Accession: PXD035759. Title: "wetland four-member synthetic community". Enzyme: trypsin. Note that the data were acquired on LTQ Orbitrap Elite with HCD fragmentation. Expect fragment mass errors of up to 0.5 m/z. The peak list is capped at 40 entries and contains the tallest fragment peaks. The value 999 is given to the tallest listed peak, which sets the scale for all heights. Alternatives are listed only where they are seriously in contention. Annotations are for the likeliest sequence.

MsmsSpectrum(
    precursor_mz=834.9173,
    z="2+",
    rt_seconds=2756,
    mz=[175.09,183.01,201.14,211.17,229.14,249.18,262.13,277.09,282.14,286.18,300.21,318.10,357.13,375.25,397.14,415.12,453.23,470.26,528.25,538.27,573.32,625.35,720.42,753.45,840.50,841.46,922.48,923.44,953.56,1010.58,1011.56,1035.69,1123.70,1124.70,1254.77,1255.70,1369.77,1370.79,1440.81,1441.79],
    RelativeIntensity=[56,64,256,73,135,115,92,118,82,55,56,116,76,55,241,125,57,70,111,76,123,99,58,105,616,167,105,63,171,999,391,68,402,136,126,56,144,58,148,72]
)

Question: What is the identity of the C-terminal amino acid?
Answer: Arginine, i.e. R.

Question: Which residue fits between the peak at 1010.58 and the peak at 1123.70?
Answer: Taking the difference yields 113.12, in agreement with leucine or isoleucine (L/I), residue mass 113.08.

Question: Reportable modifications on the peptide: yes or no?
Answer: No modification to report.

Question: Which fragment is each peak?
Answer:
175.09 y1
262.13 y2
375.25 y3
538.27 y4
625.35 y5
753.45 y6
840.50 y7
953.56 y8
1010.58 y9
1123.70 y10
1254.77 y11
1369.77 y12
1440.81 y13
229.14 b2
300.21 b3
415.12 b4
211.17 b2-H2O
282.14 b3-H2O
397.14 b4-H2O
528.25 b5-H2O
201.14 a2
841.46 y7 isotope
1011.56 y9 isotope
1124.70 y10 isotope
1255.70 y11 isotope
1370.79 y12 isotope
1441.79 y13 isotope

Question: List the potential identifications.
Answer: EVADMLGISQSYISR, very strong, 99%

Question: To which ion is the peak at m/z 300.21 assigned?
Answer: The signal at m/z 300.21 is annotated b3: the first 3 residues (EVA), charge 1+.

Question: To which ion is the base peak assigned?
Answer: m/z 1010.58 is identified as y9, representing the last 9 residues (GISQSYISR), charge 1+.

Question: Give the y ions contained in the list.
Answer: y1, y2, y3, y4, y5, y6, y7, y8, y9, y10, y11, y12 and y13.